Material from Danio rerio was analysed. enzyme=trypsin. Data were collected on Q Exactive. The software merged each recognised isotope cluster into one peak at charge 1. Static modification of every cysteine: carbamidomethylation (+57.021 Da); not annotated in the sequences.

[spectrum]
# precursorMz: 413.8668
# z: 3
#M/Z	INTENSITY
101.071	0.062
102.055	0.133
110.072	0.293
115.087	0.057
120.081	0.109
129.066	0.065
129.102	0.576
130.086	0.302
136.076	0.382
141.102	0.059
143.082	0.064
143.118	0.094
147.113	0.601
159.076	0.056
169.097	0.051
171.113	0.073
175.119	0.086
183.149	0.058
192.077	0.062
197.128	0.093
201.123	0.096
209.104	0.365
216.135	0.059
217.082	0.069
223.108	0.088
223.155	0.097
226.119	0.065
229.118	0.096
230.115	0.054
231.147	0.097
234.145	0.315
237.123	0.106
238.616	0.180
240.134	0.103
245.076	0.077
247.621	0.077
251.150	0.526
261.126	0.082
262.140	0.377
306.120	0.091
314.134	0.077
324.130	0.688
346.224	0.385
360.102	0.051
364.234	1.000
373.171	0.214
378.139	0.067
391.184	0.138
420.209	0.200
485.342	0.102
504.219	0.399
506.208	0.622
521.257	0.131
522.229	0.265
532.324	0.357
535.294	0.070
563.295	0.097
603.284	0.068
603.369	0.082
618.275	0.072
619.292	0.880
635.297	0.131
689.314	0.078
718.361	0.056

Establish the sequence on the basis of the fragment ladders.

The precursor is at m/z 413.8668, its charge is 3+, and its neutral mass is 1238.579 Da.

y-ion series, C-terminus onward, starting at 19.018 (water plus a proton):
y1 147.113: +128.095 = K
y2 262.140: +115.027 = D
y3 391.184: +129.044 = E
y4 506.208: +115.024 = D
y5 619.292: +113.084 = L/I
y6 718.361: +99.069 = V
End of the y ladder to MH+: 521.22 = a stretch that the mass alone does not identify

b-ion series, N-terminus onward, starting at 1.007 (a proton):
b2 209.104: +208.097 = a gap, perhaps A + H
b3 324.130: +115.026 = D
b5 522.229: +198.099 = a gap, perhaps P + T

These singly charged ions give only part of the sequence: [gap 208.097]D[gap 198.099]VLDEDK. Read L as L or I.

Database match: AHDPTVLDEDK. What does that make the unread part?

208.097: AH, 208.096 by calculation
198.099: PT, 198.100 by calculation
The peptide's calculated mass is 1238.578 Da.

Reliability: 99%
Annotation:
102.055	Imm-E
110.072	Imm-H
129.102	y1-H2O
130.086	y1-NH3
147.113	y1
201.123	int TV
209.104	b2
217.082	int DE-CO
229.118	int LD
245.076	int DE
262.140	y2
306.120	b3-H2O
314.134	int DPT
324.130	b3
360.102	int DED
373.171	y3-H2O
391.184	y3
504.219	b5-H2O
506.208	y4
522.229	b5
603.284	b6-H2O
619.292	y5
718.361	y6